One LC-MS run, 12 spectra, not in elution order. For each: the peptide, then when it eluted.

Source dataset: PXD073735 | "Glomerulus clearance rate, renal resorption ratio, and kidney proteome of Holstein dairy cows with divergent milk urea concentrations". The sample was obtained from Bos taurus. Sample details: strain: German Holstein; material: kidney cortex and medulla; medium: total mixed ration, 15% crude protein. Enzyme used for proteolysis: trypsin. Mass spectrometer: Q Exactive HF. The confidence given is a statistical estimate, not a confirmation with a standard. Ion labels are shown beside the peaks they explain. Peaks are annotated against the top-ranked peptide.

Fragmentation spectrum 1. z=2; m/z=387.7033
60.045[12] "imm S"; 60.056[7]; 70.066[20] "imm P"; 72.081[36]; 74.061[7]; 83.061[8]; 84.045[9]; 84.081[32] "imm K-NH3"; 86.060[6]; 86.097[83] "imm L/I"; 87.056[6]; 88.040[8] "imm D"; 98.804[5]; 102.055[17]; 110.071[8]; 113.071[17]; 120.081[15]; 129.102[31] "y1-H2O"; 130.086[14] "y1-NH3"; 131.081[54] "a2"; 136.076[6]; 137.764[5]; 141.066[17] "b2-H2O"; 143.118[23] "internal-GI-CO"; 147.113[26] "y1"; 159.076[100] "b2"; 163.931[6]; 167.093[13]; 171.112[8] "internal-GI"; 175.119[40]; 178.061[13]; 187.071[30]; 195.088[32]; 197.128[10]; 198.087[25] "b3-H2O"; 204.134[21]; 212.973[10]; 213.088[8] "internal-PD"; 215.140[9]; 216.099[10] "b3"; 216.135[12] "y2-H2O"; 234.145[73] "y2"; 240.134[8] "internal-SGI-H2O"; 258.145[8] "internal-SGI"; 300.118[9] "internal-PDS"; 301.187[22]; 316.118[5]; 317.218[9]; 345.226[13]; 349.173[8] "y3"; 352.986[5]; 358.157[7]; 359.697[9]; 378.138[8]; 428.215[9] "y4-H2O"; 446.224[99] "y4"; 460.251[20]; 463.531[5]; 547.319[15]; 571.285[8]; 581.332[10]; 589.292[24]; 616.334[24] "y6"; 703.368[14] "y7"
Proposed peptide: ASGIPDSK - firm
RT: 14.3 min

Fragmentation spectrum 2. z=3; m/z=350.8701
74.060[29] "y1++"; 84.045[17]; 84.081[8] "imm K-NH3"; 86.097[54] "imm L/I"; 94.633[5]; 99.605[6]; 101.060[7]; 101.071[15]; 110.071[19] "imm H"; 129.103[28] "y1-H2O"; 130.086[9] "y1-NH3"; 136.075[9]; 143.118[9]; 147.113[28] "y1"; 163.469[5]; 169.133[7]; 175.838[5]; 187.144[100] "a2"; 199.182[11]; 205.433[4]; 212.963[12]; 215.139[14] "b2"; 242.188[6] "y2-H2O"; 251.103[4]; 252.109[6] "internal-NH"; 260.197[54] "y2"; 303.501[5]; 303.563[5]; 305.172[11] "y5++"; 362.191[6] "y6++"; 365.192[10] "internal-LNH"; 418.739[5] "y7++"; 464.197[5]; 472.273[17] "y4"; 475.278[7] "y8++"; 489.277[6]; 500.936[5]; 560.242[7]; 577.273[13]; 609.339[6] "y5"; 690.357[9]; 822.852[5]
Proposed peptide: TLLNHPDIK - firm
RT: 35.8 min

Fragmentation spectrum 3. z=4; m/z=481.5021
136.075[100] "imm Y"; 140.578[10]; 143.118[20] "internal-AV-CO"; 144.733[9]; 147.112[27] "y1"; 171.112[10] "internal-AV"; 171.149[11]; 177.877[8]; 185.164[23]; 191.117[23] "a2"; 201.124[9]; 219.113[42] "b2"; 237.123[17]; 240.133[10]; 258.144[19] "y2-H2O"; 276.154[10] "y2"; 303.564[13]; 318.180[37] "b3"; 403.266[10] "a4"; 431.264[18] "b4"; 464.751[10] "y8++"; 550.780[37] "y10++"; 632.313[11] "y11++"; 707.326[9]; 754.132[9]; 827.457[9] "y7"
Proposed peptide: FAVLQTYGDTTHTLVEK - firm
RT: 59.8 min

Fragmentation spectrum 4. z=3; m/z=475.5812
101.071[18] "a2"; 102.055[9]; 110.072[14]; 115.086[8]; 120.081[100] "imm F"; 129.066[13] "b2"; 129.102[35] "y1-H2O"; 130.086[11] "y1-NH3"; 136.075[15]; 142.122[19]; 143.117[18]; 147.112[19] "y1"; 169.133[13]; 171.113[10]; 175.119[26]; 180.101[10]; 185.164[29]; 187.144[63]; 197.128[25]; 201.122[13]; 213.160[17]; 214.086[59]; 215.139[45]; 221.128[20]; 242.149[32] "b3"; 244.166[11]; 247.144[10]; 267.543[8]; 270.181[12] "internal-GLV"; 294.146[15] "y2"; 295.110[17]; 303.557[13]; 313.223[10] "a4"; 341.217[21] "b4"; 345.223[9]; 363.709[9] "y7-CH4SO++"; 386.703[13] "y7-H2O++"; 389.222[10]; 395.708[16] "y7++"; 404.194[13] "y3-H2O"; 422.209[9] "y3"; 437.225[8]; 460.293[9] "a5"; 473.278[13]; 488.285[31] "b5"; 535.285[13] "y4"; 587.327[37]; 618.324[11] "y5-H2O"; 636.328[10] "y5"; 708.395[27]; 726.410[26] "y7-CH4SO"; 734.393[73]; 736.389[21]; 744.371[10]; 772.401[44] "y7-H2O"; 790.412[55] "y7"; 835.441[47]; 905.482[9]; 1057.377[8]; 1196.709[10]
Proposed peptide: AGLVFM[+15.9949]PGTIQM[+15.9949]K - firm
RT: 54.4 min

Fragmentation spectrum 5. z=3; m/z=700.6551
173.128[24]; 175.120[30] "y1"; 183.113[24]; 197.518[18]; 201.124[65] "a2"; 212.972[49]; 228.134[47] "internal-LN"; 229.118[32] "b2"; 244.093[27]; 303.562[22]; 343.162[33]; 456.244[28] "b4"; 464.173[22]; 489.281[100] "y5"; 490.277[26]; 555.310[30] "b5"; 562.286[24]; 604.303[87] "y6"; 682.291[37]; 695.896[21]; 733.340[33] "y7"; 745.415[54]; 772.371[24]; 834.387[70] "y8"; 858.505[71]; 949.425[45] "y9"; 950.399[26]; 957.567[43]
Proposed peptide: EVLNVFGNDYDTEDGTGVR - firm
RT: 70.1 min

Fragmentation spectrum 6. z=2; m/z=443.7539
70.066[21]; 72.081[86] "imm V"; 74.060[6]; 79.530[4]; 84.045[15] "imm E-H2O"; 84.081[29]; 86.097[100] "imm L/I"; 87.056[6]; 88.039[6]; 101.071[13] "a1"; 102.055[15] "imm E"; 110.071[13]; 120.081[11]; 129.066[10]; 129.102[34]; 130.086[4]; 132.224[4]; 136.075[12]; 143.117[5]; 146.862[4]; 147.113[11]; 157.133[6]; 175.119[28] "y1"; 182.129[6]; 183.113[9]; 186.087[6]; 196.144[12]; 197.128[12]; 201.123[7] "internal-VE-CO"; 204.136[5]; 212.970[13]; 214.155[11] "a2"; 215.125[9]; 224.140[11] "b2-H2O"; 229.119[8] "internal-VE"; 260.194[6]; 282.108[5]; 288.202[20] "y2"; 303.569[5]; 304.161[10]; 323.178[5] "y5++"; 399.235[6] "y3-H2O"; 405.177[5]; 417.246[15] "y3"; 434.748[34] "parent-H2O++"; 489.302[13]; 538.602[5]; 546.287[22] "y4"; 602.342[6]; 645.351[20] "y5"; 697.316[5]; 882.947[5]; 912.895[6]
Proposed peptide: QLVEEIR - firm
RT: 35.6 min

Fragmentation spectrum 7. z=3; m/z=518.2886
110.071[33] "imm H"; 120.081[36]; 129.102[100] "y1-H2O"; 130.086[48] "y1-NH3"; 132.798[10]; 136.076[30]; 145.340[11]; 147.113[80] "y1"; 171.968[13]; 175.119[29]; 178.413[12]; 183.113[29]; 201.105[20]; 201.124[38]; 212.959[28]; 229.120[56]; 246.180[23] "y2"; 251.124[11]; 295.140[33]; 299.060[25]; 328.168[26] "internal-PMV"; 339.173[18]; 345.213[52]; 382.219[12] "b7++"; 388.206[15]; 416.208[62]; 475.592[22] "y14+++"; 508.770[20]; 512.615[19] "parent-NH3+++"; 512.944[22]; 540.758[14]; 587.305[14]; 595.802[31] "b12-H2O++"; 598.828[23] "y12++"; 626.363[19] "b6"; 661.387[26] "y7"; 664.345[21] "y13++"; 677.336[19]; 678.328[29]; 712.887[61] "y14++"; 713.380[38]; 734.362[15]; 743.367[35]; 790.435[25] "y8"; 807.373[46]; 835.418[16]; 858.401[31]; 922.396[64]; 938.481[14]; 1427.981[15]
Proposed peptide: KPMVLGHEASGTVVK - firm
RT: 36.3 min

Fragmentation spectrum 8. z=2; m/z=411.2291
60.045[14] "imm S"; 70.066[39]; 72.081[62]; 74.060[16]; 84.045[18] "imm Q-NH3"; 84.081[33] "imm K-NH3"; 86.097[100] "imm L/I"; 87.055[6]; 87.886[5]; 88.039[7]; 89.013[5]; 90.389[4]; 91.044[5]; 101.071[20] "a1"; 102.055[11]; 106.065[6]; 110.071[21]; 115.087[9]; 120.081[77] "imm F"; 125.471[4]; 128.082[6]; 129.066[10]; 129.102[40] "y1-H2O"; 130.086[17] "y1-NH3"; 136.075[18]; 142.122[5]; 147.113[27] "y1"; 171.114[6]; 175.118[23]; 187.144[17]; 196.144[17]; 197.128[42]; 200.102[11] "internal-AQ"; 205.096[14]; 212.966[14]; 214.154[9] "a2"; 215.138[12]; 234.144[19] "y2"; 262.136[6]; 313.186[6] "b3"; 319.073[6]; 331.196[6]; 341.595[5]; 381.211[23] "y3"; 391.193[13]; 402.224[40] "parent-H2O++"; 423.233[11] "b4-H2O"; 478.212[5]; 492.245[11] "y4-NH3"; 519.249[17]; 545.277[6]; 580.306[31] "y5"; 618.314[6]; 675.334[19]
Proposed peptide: QIAQFSK - good
RT: 24.1 min

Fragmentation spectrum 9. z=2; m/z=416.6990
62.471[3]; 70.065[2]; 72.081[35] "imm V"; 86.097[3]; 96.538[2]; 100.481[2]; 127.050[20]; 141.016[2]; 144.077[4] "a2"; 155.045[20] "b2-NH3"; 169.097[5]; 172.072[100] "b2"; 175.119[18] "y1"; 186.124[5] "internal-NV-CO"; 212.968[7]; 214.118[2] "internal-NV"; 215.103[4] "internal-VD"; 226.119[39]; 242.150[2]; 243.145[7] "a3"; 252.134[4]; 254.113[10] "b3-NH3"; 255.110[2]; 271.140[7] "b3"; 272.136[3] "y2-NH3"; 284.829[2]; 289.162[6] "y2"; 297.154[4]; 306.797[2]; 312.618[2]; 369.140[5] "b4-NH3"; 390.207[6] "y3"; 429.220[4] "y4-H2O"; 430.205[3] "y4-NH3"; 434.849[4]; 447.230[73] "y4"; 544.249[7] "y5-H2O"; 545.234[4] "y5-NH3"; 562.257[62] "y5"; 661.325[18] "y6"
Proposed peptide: GNVDGTNR - firm
RT: 1.5 min

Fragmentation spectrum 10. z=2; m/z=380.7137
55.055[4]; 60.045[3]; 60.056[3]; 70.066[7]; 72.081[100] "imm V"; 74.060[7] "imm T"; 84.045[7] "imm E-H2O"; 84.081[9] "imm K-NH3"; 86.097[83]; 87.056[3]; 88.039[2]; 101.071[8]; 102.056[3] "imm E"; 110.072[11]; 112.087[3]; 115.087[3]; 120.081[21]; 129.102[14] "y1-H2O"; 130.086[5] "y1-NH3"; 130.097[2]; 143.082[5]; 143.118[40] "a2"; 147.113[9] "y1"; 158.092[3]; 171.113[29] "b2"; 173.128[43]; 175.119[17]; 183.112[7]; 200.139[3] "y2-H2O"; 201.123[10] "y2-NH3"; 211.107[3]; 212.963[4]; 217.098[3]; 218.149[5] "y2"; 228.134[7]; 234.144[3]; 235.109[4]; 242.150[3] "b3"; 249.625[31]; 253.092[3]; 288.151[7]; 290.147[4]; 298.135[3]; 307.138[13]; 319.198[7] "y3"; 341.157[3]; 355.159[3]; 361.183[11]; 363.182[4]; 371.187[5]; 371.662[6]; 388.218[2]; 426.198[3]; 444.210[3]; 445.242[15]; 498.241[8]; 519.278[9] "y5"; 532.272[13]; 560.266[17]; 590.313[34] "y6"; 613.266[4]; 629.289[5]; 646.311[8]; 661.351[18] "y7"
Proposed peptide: VAAAETAK - firm
RT: 8.4 min

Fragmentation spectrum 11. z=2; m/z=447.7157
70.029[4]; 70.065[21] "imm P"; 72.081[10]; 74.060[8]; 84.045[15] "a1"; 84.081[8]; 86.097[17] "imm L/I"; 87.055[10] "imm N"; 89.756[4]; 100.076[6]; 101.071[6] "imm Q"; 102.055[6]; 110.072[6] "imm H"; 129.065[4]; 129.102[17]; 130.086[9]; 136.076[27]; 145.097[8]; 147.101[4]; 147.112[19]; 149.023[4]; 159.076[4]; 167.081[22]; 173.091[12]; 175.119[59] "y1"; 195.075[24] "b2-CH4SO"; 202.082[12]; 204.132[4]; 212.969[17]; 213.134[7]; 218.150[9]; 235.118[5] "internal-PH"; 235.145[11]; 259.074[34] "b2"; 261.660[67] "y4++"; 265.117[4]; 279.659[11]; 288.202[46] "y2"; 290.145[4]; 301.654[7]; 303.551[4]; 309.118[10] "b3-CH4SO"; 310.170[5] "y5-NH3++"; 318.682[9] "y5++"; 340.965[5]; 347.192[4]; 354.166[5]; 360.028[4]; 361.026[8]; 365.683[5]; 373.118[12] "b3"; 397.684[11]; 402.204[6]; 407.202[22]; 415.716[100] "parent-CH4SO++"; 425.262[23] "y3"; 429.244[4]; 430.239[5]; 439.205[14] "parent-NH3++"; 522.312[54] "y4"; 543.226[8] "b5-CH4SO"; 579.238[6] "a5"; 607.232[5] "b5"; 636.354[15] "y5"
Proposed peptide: [-17.0265]-QM[+15.9949]NPHIR - firm
RT: 17.2 min

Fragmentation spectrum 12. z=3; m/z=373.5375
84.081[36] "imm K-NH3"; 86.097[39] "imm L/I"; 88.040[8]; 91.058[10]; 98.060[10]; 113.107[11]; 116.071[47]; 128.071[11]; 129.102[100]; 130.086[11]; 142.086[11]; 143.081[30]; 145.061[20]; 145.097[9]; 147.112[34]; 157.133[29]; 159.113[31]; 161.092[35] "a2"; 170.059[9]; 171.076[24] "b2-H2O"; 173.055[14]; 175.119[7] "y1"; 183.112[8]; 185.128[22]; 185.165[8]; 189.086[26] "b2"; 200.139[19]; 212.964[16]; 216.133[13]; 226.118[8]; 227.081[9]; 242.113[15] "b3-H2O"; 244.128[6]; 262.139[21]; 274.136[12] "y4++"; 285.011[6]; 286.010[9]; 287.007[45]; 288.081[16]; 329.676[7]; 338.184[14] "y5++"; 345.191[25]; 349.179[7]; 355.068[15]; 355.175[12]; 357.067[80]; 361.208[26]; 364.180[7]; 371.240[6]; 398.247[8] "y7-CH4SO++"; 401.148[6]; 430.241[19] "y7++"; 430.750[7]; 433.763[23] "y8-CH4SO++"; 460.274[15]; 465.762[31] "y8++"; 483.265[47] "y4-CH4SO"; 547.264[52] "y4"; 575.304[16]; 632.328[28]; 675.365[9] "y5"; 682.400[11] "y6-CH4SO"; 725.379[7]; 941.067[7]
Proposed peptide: STALAKPQM[+15.9949]R - firm
RT: 12.0 min